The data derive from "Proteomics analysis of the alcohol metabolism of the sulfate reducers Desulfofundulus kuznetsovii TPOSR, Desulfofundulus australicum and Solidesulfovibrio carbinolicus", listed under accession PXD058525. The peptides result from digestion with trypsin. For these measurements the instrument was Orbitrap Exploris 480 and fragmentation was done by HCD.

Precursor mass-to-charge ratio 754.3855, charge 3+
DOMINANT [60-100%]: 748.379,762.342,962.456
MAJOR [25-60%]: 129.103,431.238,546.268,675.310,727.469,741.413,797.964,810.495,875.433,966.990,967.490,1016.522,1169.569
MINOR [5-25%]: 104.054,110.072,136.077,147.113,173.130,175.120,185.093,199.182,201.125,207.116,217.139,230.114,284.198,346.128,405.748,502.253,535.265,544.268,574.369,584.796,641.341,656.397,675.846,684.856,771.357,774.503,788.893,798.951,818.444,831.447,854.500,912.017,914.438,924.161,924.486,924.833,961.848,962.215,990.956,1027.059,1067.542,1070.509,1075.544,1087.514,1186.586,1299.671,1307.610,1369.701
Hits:
1) QTVEQVRMDVISISEDAAGGR, 0.99
Calculated mass: 2260.1118 Da | Mass error: +10.1 ppm | Observed mass: 2260.135 Da | Order not fixed by the main ion series: Q1-T2, E4-V6, R7-D9, A17-G20
Peak identities: y1 +R 175.120, y5 431.238, y6 +D 546.268, y7 +E 675.310, y8 +S 762.342, y9 +I 875.433, y10 +S 962.456, y11 +I 1075.544, y15²⁺ 788.893, y18²⁺ +EQV 966.990, y19²⁺ +V 1016.522, b2 +QT 230.114, b9 1087.514, b9²⁺ 544.268, b10 +V 1186.586, b11 +I 1299.671, b9-NH3 1070.509, b9-H2O²⁺ 535.265, b10-NH3 1169.569, b10-H2O²⁺ 584.796, b11-H2O²⁺ 641.341, b12-NH3 1369.701, b12-H2O²⁺ 684.856, prec-H2O³⁺ 748.379, TV-CO internal 173.130, TV internal 201.125, M immonium 104.054, y18²⁺ M+1 967.490